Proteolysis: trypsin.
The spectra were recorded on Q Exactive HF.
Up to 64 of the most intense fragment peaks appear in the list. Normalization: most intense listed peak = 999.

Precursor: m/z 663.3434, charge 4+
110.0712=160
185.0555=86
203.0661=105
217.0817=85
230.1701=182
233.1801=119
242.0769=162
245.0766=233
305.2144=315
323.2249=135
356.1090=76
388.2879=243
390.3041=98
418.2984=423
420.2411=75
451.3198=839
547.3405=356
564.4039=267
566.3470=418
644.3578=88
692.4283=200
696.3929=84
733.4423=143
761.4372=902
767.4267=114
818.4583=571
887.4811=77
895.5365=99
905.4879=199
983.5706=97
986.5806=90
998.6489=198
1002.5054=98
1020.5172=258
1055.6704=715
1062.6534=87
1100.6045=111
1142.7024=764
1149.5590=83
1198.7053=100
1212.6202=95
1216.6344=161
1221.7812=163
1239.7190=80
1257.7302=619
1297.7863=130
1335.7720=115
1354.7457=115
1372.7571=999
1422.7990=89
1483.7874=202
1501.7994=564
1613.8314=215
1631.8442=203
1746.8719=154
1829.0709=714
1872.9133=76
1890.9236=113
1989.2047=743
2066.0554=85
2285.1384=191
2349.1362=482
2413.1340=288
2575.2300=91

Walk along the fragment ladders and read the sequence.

The precursor ion (m/z 663.3434, charge 4+) has a neutral mass of 2649.344 Da.

Starting from water plus a proton (19.018), the y series reads from the C-terminus:
y1 451.3198: +432.3020 = K(+304.21)
y2 566.3470: +115.0272 = D
y3 998.6489: +432.3019 = K(+304.21)
y4 1055.6704: +57.0215 = G
y5 1142.7024: +87.0320 = S
y6 1257.7302: +115.0278 = D
y7 1372.7571: +115.0269 = D
y8 1501.7994: +129.0423 = E
Last y ion to whole peptide (MH+): 1148.55 = an unread stretch

The b-ion series, read from the N-terminus, with a start of 1.007 (one proton):
b1 418.2984: +417.2911 = L/I with the terminal +304.21
b2 547.3405: +129.0421 = E
b4 761.4372: +214.0967 = tentatively D + V, order unknown
b5 818.4583: +57.0211 = G
b6 905.4879: +87.0296 = S
b7 1020.5172: +115.0293 = D
b8 1149.5590: +129.0418 = E

Together the steps give (+304.21)-LE(214.0967 Da)GSDEEDDSGK(+304.21)DK(+304.21), with each open stretch written as its mass. Any L could be I.

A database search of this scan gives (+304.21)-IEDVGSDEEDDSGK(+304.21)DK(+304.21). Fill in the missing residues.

Gap 214.0967 -> DV (214.095)
Total: 2649.344 Da calculated, 2649.344 Da from the precursor.

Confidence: almost certain
Assignments: 185.0555 = internal-SD-H2O; 203.0661 = internal-SD; 217.0817 = internal-ED-CO; 245.0766 = internal-ED; 305.2144 = cleaved tag; 390.3041 = a(1); 418.2984 = b(1); 451.3198 = y(1); 547.3405 = b(2); 566.3470 = y(2); 644.3578 = b(3)-H2O; 733.4423 = a(4); 761.4372 = b(4); 818.4583 = b(5); 887.4811 = b(6)-H2O; 905.4879 = b(6); 998.6489 = y(3); 1002.5054 = b(7)-H2O; 1020.5172 = b(7); 1055.6704 = y(4); 1142.7024 = y(5); 1149.5590 = b(8); 1239.7190 = y(6)-H2O; 1257.7302 = y(6); 1354.7457 = y(7)-H2O; 1372.7571 = y(7); 1483.7874 = y(8)-H2O; 1501.7994 = y(8)